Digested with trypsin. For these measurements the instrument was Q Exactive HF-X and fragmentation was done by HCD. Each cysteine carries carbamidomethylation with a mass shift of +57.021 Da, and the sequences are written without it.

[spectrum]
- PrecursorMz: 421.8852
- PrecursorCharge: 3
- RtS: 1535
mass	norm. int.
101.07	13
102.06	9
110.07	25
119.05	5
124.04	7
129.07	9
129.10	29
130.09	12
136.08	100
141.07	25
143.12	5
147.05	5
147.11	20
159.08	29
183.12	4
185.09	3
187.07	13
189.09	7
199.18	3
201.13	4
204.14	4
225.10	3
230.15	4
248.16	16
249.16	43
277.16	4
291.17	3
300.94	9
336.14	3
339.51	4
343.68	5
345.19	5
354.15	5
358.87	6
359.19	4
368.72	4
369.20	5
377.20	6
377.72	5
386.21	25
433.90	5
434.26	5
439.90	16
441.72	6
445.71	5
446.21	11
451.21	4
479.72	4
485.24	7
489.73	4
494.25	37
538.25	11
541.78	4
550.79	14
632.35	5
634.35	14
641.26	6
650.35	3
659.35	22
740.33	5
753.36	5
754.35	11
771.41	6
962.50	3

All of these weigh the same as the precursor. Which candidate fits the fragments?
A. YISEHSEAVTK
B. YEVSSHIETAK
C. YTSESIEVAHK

Selected: A, YISEHSEAVTK.

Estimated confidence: 99%
Peak identities:
102.06	Imm-E
110.07	Imm-H
129.10	y1-H2O
130.09	y1-NH3
136.08	Imm-Y
147.11	y1
201.13	y4-NH3++
225.10	internal-HS
230.15	y2-H2O
248.16	y2
249.16	a2
277.16	b2
336.14	internal-SEH-H2O
354.15	internal-SEH
377.20	y7-H2O++
386.21	y7++
441.72	y8-H2O++
485.24	y9-H2O++
494.25	y9++
541.78	y10-H2O++
550.79	y10++
634.35	y6
771.41	y7